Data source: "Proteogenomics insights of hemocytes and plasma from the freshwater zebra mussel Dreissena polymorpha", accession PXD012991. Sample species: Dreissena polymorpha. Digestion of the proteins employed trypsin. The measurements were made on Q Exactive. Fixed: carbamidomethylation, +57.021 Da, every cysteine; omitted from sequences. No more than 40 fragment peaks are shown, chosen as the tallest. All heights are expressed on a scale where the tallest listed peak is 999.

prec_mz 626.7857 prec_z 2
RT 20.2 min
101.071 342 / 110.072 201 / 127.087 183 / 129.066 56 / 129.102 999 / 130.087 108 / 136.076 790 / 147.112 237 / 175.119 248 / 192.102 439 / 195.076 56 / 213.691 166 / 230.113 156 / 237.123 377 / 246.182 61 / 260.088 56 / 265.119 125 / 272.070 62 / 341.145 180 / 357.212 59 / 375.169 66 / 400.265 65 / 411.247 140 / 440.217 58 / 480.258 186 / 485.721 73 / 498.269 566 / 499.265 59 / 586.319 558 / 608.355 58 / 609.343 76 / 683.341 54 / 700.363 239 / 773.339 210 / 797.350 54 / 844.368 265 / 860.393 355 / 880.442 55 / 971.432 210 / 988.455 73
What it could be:
#1 YTQCNPDQVK	99%
Mods: only the fixed ones
Formula: C52H81N15O19S
Calculated mass: 1251.5554 Da
Error: +1.2 ppm
Share of listed intensity explained: 62%
Measured neutral mass: 1251.557 Da
Fragment annotation: y1 (147.112) | y2 (246.182) | y5 (586.319) | y6 (700.363) | y7 (860.393) | y8 (988.455) | b2 (265.119) | y1-18 (129.102) | y1-17 (130.087) | y3-17 (357.212) | y6-17 (683.341) | y8-17 (971.432) | y8-18^2 (485.721) | b3-18 (375.169) | a2 (237.123) | int(TQ) (230.113) | int(PDQ) (341.145) | int(PDQV) (440.217) | immonium Q (101.071) | immonium Y (136.076)